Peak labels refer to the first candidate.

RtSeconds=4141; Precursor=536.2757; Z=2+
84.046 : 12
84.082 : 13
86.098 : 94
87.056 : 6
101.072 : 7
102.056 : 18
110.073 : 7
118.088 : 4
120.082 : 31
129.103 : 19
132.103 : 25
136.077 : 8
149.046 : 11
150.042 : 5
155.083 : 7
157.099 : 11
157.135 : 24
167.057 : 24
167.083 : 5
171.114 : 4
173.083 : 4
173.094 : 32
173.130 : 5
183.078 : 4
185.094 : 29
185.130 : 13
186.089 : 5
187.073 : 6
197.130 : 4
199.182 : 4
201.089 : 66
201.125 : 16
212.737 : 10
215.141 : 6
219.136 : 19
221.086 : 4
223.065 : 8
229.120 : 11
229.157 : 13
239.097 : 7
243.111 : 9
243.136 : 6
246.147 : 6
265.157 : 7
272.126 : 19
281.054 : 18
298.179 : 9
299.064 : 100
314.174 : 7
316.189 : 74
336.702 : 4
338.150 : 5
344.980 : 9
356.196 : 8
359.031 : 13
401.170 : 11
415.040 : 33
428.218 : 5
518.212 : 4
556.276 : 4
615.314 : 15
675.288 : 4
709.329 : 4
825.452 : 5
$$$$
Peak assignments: y1 +L 132.10, y2 +S 219.14, y3 +P 316.19, b2 +AE 201.09, b3 +A 272.13, b4 +E 401.17, y2-H2O 201.13, y3-H2O 298.18, b2-H2O 183.08, a2 173.09, int GGQ 243.11, int AEL 314.17, int LGGQ 356.20, immonium E-H2O 84.05, immonium L/I 86.10, immonium Q 101.07, immonium E 102.06
Suggested sequence: AEAELGGQPSL (prob. 99%)
Formula: C45H74N12O18; Monoisotopic mass: 1070.5244 Da; Error: +11.6 ppm; Share of listed intensity explained: 44%; Backbone bonds with an ion: 6 of 10; Protein match: Puratrophin-1 (PLEKHG4, Q58EX7); Measured neutral mass: 1070.537 Da; Stretches of unproven order: A1-E2, L5-Q8

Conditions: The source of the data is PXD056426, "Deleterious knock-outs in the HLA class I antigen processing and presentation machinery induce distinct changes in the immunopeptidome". The sample is from Homo sapiens. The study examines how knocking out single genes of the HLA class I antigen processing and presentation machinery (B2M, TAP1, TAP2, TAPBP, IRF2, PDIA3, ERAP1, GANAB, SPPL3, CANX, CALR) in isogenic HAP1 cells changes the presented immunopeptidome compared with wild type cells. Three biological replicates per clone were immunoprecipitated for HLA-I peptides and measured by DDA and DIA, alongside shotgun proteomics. Enzyme: none (no digestion step). The fragmentation method was HCD, and the measurements were made on Q Exactive HF.